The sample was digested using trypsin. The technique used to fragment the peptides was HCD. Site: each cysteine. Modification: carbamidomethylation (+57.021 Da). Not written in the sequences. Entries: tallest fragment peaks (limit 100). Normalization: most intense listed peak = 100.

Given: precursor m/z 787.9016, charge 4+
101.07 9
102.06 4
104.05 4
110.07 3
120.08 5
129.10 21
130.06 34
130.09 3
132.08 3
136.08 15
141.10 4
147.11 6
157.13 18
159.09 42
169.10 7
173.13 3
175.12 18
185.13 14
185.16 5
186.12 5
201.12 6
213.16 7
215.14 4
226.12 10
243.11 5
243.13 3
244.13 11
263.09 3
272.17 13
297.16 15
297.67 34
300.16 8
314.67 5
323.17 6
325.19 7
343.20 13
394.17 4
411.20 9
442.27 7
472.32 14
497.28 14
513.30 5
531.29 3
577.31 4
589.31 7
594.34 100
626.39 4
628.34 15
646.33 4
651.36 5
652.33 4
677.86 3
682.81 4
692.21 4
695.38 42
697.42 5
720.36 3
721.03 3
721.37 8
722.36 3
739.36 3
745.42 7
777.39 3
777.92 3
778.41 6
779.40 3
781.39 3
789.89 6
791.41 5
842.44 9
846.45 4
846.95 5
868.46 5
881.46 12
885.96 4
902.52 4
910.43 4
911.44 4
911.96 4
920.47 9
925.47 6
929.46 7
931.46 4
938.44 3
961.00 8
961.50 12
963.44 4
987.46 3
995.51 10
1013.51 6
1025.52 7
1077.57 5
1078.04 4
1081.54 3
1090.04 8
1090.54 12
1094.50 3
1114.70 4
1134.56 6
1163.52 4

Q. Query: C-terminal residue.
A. R, that is, arginine.

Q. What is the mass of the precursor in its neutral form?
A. 3147.577 Da [(m/z − 1.00728) × 4].

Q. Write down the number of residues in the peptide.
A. The peptide is 28 residues long.

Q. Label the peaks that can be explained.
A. 101.07 -> imm. Q, 102.06 -> imm. E, 141.10 -> int(PA-CO), 157.13 -> int(AL-CO), 159.09 -> imm. W, 169.10 -> int(PA), 173.13 -> int(SL-CO), 175.12 -> y1, 185.13 -> int(AL), 201.12 -> int(SL), 215.14 -> int(LE-CO), 226.12 -> b2-H2O, 243.11 -> int(QN), 243.13 -> int(LE), 244.13 -> b2, 272.17 -> y2, 297.16 -> int(PAQ), 297.67 -> y5++, 323.17 -> int(PPQ), 325.19 -> b3-H2O, 343.20 -> b3, 411.20 -> int(PAQN), 442.27 -> b4, 497.28 -> y4, 513.30 -> b5, 577.31 -> y5-NH3, 594.34 -> y5, 626.39 -> b6, 646.33 -> y11++, 652.33 -> b18+++, 677.86 -> b12++, 695.38 -> y6, 697.42 -> b7, 721.37 -> b13++, 777.92 -> b14++, 842.44 -> b15++, 881.46 -> y7, 885.96 -> b16++, 920.47 -> b17-H2O++, 929.46 -> b17++, 995.51 -> y8, 1013.51 -> b19++, 1134.56 -> b21++

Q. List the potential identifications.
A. DKVVALAEGREWSLESSPAQNWTPPQPR
How sure: high, 99%
Also possible: n/a

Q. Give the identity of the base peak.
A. That's y5 at m/z 594.34, in other words the last 5 residues (PPQPR), charge 1+.

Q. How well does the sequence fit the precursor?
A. Computed m/z 787.9007, giving +1.1 ppm error.

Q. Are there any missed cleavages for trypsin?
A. Missed cleavage count: 2; located after K2 and R10.